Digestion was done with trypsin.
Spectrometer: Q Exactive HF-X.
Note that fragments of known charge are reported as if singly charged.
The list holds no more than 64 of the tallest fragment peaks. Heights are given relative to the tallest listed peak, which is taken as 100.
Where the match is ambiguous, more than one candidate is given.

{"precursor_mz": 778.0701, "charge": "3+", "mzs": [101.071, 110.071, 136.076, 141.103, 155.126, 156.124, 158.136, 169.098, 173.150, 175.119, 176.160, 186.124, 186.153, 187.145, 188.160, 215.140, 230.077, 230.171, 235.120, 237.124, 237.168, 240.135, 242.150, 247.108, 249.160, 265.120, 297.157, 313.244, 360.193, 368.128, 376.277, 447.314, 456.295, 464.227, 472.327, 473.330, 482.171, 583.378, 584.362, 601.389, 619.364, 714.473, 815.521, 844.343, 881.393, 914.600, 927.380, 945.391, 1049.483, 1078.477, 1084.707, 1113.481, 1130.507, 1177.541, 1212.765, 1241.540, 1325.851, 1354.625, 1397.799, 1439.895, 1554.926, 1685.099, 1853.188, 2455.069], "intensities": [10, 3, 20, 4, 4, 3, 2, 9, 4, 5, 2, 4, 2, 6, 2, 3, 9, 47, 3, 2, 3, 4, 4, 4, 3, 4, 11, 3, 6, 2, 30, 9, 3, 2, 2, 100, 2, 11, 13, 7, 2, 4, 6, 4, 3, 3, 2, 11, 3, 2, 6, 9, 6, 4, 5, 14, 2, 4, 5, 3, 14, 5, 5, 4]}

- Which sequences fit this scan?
  YGM(ox)NPHQTPAQLYTLQPK(tmt)
Match confidence: 99%

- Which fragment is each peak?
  {"y2": 473.330, "cleaved tag": 230.171, "y1": 376.277, "Imm-Y": 136.076, "b11": 1241.540, "y3-NH3": 584.362, "b8": 945.391, "int. PAQ": 297.157, "y3-H2O": 583.378, "Imm-Q": 101.071, "b10": 1113.481, "int. PA": 169.098, "y3": 601.389, "y5": 815.521, "int. TL-CO": 187.145, "int. PA-CO": 141.103, "int. YT-H2O": 247.108, "b11-CH4SO": 1177.541, "y4": 714.473, "int. QL": 242.150, "int. YT": 265.120, "b12": 1354.625, "b7": 844.343, "int. TL": 215.140, "b8-CH4SO": 881.393, "int. PH": 235.120, "Imm-H": 110.071, "b10-CH4SO": 1049.483, "y2 2+": 237.168, "int. YT-CO": 237.124, "b3": 368.128, "int. PHQT": 464.227, "b4": 482.171, "b8-H2O": 927.380}

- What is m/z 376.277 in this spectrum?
  Ion: y1. m/z: 376.277. Corresponds to the last residue (K), charge 1+.

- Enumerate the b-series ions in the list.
  b3, b4, b7, b8, b10, b11 and b12.

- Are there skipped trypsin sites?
  Missed cleavages: none.

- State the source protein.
  Bifunctional purine biosynthesis protein ATIC (ATIC, P31939), residues 208 to 225.